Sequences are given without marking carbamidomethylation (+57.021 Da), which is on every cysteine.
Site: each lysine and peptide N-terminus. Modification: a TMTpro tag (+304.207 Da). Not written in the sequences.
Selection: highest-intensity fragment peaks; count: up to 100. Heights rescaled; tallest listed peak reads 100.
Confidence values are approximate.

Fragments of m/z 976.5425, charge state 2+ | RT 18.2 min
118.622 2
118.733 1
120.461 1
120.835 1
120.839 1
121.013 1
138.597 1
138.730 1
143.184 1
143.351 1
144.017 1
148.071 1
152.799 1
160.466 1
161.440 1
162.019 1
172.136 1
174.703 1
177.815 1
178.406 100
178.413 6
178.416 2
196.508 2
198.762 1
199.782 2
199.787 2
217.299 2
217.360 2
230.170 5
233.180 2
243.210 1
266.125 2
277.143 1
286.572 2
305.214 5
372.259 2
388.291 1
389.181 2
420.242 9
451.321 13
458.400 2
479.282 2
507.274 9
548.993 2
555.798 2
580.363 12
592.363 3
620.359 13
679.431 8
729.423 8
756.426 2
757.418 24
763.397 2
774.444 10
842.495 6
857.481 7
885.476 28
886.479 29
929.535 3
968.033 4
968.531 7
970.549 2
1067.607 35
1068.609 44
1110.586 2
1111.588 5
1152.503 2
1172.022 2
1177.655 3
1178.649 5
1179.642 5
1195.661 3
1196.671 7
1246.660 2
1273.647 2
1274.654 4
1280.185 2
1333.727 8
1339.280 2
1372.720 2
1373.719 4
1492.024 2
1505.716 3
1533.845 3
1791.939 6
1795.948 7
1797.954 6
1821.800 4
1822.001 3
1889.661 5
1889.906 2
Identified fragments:
| m/z | ion |
|---|---|
| 451.32 | y1 +K |
| 580.36 | y2 +E |
| 679.43 | y3 +V |
| 842.50 | y4 +Y |
| 970.55 | y5 +Q |
| 1067.61 | y6 +P |
| 1195.66 | y7 +Q |
| 420.24 | b1 +D |
| 507.27 | b2 +S |
| 620.36 | b3 +L |
| 757.42 | b4 +H |
| 885.48 | b5 +Q |
| 1110.59 | b7 +PQ |
| 555.80 | b7²⁺ |
| 1273.65 | b8 +Y |
| 1372.72 | b9 +V |
| 1177.66 | y7-H2O |
| 1178.65 | y7-NH3 |
| 479.28 | a2 |
| 592.36 | a3 |
| 729.42 | a4 |
| 857.48 | a5 |
| 968.03 | parent-NH3²⁺ |
| 389.18 | internal PQY |
| 305.21 | whole tag |
| 886.48 | b5 13C |
| 968.53 | parent-NH3²⁺ 13C |
| 1068.61 | y6 13C |
Possible identities:
1. DSLHQPQYVEK (99%)
Modified residues: only the fixed ones
Elemental formula: C75[13C]14H140N18[15N]4O26
Calculated mass: 1951.0660 Da
Share of listed intensity explained: 52%
Bond coverage: 10 of 10
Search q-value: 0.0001
Observed mass: 1951.070 Da
Stretches of unproven order: none

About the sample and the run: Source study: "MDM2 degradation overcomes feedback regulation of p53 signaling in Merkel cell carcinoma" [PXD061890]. The sample under study is from Homo sapiens. For digestion, trypsin was used. Instrument and fragmentation method: Orbitrap Fusion Lumos, HCD.